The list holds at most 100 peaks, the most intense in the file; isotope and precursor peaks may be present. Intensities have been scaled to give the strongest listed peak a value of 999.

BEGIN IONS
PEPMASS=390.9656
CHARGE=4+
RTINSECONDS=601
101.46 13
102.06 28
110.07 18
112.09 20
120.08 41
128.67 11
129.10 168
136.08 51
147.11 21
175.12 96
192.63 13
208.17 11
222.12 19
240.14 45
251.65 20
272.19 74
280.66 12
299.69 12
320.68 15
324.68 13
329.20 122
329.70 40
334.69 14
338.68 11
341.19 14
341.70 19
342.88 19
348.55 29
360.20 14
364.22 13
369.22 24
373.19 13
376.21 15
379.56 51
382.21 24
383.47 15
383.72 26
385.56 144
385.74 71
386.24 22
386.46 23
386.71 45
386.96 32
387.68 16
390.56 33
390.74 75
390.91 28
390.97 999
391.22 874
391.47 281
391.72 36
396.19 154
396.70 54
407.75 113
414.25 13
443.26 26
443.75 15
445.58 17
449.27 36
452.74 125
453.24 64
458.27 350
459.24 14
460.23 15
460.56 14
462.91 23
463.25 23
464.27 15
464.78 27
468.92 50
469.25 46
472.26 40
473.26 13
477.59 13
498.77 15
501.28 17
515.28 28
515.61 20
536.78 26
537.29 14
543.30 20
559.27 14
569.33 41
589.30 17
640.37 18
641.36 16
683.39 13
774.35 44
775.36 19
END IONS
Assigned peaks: 175.12 -> y1 +R, 280.66 -> y5²⁺, 329.20 -> y6²⁺ +P, 385.74 -> y7²⁺ +L, 443.26 -> y8²⁺ +D, 589.30 -> y10²⁺ +YE, 192.63 -> b3²⁺ +ARR, 338.68 -> b5²⁺ +YE, 396.19 -> b6²⁺ +D, 452.74 -> b7²⁺ +L, 536.78 -> b9²⁺ +PA, 462.91 -> b12³⁺ +SAR, 472.26 -> y4-NH3, 543.30 -> y5-NH3, 320.68 -> y6-NH3²⁺, 498.77 -> y9-H2O²⁺, 774.35 -> b6-NH3, 387.68 -> b6-NH3²⁺, 386.46 -> precursor-H2O⁴⁺, 386.71 -> precursor-NH3⁴⁺, 390.97 -> precursor⁴⁺, 102.06 -> imm E, 112.09 -> imm R-NH3, 136.08 -> imm Y, 329.70 -> y6²⁺+i, 386.24 -> y7²⁺+i, 386.96 -> precursor-NH3⁴⁺+i, 391.22 -> precursor⁴⁺+i, 391.47 -> precursor⁴⁺+2i, 391.72 -> precursor⁴⁺+3i, 396.70 -> b6²⁺+i, 453.24 -> b7²⁺+i, 463.25 -> b12³⁺+i, 537.29 -> b9²⁺+i, 775.36 -> b6-NH3+i
Suggested sequence: ARRYEDLPASARR
Match confidence: 0.99
Close rivals: none found
Calculated monoisotopic mass: 1559.8281 Da
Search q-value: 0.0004
From protein: Adenylosuccinate synthetase (purA, A0A1M6D4E7)
Location: 383-395
Precursor neutral mass: 1559.833 Da
Residues whose order the peaks leave open: A1-R3, Y4-E5, S10-R12

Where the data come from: Material from Desulfofundulus sp. TPOSR was analysed. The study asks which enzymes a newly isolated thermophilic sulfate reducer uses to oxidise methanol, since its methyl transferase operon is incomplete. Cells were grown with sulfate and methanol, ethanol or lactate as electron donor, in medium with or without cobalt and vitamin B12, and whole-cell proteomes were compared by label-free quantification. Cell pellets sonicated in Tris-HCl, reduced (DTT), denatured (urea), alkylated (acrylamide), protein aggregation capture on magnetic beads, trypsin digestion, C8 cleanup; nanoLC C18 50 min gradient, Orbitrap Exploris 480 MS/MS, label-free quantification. The sample: strain: TPOSR (DSM 110707); genome: GCF_011393055.1; material: cells; treatment: lactate (20 mM) as electron donor; time: mid-exponential phase. Cleavage enzyme: trypsin. The instrument was Orbitrap Exploris 480, and the fragmentation method was HCD.